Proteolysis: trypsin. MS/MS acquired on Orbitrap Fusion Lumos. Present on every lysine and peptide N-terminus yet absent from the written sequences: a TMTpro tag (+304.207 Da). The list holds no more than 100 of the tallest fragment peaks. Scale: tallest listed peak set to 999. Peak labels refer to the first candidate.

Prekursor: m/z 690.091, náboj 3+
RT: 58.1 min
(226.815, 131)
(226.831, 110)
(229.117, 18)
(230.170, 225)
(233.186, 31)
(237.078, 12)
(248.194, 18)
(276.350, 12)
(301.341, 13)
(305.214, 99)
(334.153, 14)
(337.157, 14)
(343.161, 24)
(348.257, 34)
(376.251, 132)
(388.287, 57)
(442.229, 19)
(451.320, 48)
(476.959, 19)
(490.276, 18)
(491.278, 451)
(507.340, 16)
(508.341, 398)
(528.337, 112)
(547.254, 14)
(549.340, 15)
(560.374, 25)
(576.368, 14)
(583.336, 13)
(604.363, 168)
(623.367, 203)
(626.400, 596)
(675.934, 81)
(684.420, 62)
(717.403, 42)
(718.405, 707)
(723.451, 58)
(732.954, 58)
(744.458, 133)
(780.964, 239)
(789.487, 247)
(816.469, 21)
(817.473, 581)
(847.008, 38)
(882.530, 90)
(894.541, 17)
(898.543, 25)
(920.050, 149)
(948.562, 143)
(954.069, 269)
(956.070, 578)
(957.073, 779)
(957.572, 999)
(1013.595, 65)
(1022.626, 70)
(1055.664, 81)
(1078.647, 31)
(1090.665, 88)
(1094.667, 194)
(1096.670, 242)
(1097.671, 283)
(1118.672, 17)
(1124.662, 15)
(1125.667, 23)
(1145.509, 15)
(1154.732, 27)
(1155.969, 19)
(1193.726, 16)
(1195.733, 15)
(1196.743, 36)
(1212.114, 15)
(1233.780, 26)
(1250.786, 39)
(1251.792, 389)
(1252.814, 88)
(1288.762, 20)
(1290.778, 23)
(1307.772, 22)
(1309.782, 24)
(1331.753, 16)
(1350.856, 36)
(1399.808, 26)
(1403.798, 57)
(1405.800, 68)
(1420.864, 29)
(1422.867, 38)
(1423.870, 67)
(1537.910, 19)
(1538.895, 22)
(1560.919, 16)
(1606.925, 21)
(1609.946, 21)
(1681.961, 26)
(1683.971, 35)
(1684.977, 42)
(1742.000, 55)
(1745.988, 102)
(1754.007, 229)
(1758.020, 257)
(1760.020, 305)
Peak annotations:
int(DL)	229.117
whole tag	305.214
int(DLN)	343.161
a1	348.257
b1	376.251
int(DLNV)	442.229
y1	451.320
b2	491.278
y2	508.341
y4^2+	528.337
a3	576.368
b3	604.363
y3	623.367
y6^2+	626.400
y7^2+	675.934
precursor-NH3^3+	684.420
b4	718.405
b8^2+	723.451
y8^2+	732.954
int(PVKD)	744.458
b9^2+	780.964
b5	817.473
y10^2+	847.008
b7	1013.595
y4	1055.664
y5	1154.732
y6-H2O	1233.780
y6	1251.792
y7	1350.856
b9	1560.919
Likeliest peptide: ADLNVPVKDGK
Reliability: 99%
Alternatives: -
Modified residues: only the fixed ones
Share of listed intensity explained: 42%
Measured neutral mass: 2067.251 Da
Order not fixed by the main ion series: none